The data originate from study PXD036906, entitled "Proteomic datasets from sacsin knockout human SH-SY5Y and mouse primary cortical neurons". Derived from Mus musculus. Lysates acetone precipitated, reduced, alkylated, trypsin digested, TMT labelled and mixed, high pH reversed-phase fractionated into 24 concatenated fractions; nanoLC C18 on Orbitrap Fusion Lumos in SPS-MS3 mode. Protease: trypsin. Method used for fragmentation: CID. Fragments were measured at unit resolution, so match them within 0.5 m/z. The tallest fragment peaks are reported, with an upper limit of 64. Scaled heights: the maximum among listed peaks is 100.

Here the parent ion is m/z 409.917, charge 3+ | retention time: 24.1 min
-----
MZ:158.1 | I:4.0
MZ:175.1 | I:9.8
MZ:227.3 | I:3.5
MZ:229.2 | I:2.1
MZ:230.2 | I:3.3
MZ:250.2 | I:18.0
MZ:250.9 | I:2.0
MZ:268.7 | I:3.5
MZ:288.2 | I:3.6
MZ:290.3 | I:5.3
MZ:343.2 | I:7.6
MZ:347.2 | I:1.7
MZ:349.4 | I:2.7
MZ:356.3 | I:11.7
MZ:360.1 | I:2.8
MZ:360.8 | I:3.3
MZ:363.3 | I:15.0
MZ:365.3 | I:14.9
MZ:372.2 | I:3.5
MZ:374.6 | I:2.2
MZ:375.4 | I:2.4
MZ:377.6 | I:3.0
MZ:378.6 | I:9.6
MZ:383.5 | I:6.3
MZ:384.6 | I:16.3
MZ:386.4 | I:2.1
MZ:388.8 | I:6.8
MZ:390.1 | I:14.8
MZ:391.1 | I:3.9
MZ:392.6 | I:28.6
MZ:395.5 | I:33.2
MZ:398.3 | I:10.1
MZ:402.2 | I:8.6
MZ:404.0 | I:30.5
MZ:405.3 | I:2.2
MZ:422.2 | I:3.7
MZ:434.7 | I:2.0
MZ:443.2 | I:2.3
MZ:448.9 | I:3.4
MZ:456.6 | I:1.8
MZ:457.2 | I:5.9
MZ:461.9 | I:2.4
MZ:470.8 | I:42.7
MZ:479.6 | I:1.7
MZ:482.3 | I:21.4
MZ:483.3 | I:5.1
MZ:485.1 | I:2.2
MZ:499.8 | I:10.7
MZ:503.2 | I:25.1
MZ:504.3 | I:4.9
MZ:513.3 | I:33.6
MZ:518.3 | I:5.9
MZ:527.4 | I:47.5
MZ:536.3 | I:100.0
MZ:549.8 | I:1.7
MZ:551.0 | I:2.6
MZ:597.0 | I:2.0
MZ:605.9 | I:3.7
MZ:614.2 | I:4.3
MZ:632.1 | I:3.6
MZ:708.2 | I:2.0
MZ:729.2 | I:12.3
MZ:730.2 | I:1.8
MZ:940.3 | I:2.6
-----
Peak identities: 527.4: b7++, 470.8: b6++, 404.0: precursor-H2O+++, 503.2: y4, 482.3: b2-NH3, 250.2: b2++, 363.3: b4++, 365.3: y6++, 729.2: y6, 356.3: y6-H2O++, 175.1: y1, 402.2: y3, 343.2: b1, 483.3: b2-NH3 isotope, 504.3: y4 isotope, 158.1: y1-NH3, 288.2: y2, 443.2: y7++, 730.2: y6 isotope
Candidate: [TMT6plex]-LRPETNLR (0.99)
PTMs: a TMT 6/10/11-plex tag on the N-terminus
Elemental formula: C50[13C]4H95N16[15N]O15
Theoretical neutral mass: 1226.7298 Da
Backbone bonds with an ion: 6 of 7
Observed mass: 1226.729 Da
Residues whose order the peaks leave open: P3-E4